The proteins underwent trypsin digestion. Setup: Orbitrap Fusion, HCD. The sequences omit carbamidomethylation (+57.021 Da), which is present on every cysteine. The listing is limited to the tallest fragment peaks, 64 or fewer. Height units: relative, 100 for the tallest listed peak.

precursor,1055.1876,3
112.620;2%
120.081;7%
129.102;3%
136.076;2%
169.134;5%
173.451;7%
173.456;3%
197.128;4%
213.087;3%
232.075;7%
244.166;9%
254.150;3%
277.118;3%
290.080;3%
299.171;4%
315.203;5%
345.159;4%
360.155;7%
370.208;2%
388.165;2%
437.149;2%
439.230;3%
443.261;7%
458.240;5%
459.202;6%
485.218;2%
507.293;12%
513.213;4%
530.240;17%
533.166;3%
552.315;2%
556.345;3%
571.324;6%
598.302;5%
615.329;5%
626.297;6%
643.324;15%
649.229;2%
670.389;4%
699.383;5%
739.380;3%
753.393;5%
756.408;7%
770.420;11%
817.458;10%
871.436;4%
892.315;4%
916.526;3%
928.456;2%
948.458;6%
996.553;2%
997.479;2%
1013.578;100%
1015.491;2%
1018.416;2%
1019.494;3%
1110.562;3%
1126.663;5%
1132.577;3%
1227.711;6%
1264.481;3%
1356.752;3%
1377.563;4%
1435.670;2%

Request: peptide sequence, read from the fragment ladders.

The precursor m/z of 1055.1876 at charge 3+ translates to a neutral mass of 3162.541 Da.

y ladder (C-terminus first), start = water + proton (19.018):
y2 244.166: +225.148 = a gap that may be K + P (this step gives no order)
y3 315.203: +71.037 = A
y4 443.261: +128.058 = Q
y5 556.345: +113.084 = L/I
y6 670.389: +114.044 = N
y7 817.458: +147.069 = F
y8 916.526: +99.068 = V
y9 1013.578: +97.052 = P
y10 1126.663: +113.085 = L/I
y11 1227.711: +101.048 = T
y12 1356.752: +129.041 = E
Intact peptide (MH+) less the final y ion: 1806.80 = a gap, not read here

b ladder from the N-terminus, baseline proton = 1.007:
b2 232.075: +231.068 = a gap that may be A + C(+57.02) (this step gives no order)
b3 345.159: +113.084 = L/I
b4 459.202: +114.043 = N
b5 530.240: +71.038 = A
b6 643.324: +113.084 = L/I
b7 756.408: +113.084 = L/I
b8 871.436: +115.028 = D
b9 928.456: +57.020 = G
b10 1015.491: +87.035 = S

From b 1015.491, y 1356.752 and the neutral mass: 792.31 = a gap, not read here

These steps get as far as <gap 231.068>LNALLDGS<gap 792.31>ETLPVFNLQA<gap 225.148>, leaving the gaps open. Each L may be isoleucine.

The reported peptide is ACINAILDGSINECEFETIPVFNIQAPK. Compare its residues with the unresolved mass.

231.068 = AC[Carbamidomethyl] (calculated 231.068)
792.31 = INEC[Carbamidomethyl]EF (calculated 792.311)
225.148 = PK (calculated 225.148)
The whole peptide comes to 3162.537 Da, against 3162.541 measured.

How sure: 99%
Fragment assignments:
- 120.081: Imm-F
- 129.102: y1-H2O
- 169.134: internal PV-CO
- 197.128: internal PV
- 232.075: b2
- 244.166: y2
- 277.118: internal EF
- 290.080: internal EC
- 299.171: internal INA
- 315.203: y3
- 345.159: b3
- 388.165: internal CIN
- 437.149: internal CEF
- 443.261: y4
- 458.240: internal PVFN
- 459.202: b4
- 507.293: y9(2+)
- 513.213: b5-NH3
- 530.240: b5
- 533.166: internal NECE
- 556.345: y5
- 571.324: internal PVFNI
- 615.329: a6
- 626.297: b6-NH3
- 643.324: b6
- 670.389: y6
- 699.383: internal PVFNIQ
- 739.380: b7-NH3
- 756.408: b7
- 817.458: y7
- 871.436: b8
- 916.526: y8
- 928.456: b9
- 996.553: y9-NH3
- 997.479: b10-H2O
- 1013.578: y9
- 1015.491: b10
- 1110.562: b11-H2O
- 1126.663: y10
- 1227.711: y11
- 1356.752: y12